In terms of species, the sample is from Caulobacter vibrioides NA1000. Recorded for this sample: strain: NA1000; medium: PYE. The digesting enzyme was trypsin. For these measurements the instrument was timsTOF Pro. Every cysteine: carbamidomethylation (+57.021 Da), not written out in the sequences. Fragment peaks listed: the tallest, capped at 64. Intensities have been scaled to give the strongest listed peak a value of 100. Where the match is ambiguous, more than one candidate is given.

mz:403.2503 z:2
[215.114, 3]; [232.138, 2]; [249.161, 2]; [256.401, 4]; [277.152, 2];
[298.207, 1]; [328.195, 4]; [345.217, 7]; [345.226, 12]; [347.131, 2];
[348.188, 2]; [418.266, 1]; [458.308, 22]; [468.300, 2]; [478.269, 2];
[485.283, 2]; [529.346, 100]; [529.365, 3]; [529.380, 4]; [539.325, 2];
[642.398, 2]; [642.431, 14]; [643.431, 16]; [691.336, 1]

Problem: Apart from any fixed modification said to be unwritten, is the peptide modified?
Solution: No, none to report.

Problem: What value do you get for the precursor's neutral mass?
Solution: 804.486 Da. Working: subtract the proton mass 1.00728 from the m/z, then multiply by 2.

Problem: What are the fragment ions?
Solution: 232.138: y2; 345.226: y3; 458.308: y4; 529.346: y5; 642.431: y6; 277.152: b2; 348.188: b3; 215.114: y2-NH3; 328.195: y3-NH3; 249.161: a2

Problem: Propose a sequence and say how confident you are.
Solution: YLAILGR (secure, 99%)

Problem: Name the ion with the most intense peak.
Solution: For m/z 529.346, the assignment is y5: the last 5 residues (AILGR), charge 1+.

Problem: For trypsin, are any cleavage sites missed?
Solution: It has none.

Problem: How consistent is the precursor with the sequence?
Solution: The computed m/z is 403.2502; the error is therefore +0.3 ppm.